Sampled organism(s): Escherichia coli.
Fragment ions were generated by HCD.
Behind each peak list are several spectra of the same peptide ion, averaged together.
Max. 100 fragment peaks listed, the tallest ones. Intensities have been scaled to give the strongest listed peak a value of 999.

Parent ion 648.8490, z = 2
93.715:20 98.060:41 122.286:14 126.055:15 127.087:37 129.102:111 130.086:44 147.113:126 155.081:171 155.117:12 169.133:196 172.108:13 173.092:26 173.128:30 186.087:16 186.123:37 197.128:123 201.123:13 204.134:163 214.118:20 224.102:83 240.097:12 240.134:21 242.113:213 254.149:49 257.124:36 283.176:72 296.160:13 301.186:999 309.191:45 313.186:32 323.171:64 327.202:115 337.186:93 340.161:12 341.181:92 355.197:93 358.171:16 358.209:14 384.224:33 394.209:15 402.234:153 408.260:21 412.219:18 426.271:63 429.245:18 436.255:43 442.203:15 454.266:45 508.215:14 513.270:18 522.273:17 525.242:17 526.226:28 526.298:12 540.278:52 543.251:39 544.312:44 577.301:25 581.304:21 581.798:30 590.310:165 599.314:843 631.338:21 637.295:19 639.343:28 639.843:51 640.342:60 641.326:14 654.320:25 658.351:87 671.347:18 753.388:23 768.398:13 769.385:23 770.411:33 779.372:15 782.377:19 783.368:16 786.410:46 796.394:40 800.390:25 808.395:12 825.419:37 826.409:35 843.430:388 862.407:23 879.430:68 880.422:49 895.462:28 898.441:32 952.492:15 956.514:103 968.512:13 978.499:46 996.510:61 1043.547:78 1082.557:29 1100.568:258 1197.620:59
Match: VPGSIGQNQ(+14.02)TPGK
Est. probability: 99%
PTMs: methylation on Q9
Monoisotopic mass: 1295.6834 Da
Protein match: Large ribosomal subunit protein uL3 (rplC, P60438)
Species: Escherichia coli
Explained peaks:
- y3, 301.186
- y12(2+), 599.314
- y8, 843.430
- y11, 1100.568
- int. PGS, 242.113
- a2, 169.133
- int. PG, 155.081
- y12-18(2+), 590.310
- y2, 204.134
- y4, 402.234
- y1, 147.113
- b2, 197.128
- y1-18, 129.102
- y9, 956.514
- int. PGSI, 355.197
- b4, 341.181
- y6, 658.351
- int. PGS-18, 224.102
- y10, 1043.547
- y3-18, 283.176
- b4-18, 323.171
- a5, 426.271
- b10, 996.510
- precursor-18(2+) M+1, 640.342
- y12, 1197.620
- int. PGSIGQ, 540.278
- precursor-18(2+), 639.843
- b3, 254.149
- b10-18, 978.499
- y7, 786.410
- b5, 454.266
- y1-17, 130.086
- y5, 544.312
- b5-18, 436.255
- y8-18, 825.419
- y2-18, 186.123
- int. PG-28, 127.087
- int. NQ(+14.02), 257.124
- y8-17, 826.409
- y4-18, 384.224
- a4, 313.186
- int. SI-28, 173.128
- y11-18, 1082.557
- b9, 895.462
- b7, 639.343
- y7-17, 769.385
- b8, 753.388
- int. PGSIG, 412.219
- y10-18(2+), 513.270
- y10(2+), 522.273
- int. NQ(+14.02)T, 358.171
- int. GQ, 186.087
- int. GQNQ(+14.02), 442.203
- y6-17, 641.326
- y7-18, 768.398
- a10, 968.512
- int. SI, 201.123
- int. NQ(+14.02)T-18, 340.161
- y5-18, 526.298